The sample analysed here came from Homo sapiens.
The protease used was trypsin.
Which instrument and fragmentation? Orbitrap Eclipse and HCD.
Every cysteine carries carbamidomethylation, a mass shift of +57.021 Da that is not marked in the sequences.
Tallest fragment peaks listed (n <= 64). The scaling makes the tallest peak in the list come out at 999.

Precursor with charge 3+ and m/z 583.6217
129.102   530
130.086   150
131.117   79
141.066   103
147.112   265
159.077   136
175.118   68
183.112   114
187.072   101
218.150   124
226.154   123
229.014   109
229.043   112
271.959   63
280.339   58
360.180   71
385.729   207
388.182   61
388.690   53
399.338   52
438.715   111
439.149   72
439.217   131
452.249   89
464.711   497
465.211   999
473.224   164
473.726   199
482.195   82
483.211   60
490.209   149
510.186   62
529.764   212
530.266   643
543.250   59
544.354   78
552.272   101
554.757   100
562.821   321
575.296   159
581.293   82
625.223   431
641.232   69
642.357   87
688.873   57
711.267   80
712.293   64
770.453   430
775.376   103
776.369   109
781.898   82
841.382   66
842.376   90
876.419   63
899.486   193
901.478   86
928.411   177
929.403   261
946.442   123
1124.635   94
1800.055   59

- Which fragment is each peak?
  147.112 is y1 +K, 544.354 is y4 +QLR, 770.453 is y6 +PE, 385.729 is y6 2+, 899.486 is y7 +E, 1124.635 is y9 +PK, 562.821 is y9 2+, 688.873 is y11 2+ +HD, 781.898 is y13 2+ +EG, 187.072 is b2 +GE, 510.186 is b5 +EGH, 625.223 is b6 +D, 490.209 is b9 2+ +PKE, 129.102 is y1-H2O, 130.086 is y1-NH3, 159.077 is a2, 482.195 is a5, 452.249 is int(PKEP), 581.293 is int(PKEPE)

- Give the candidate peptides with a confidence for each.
  1. GEEGHDPKEPEQLRK	99%

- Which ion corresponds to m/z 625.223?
  m/z 625.223 is b6: the first 6 residues (GEEGHD), charge 1+.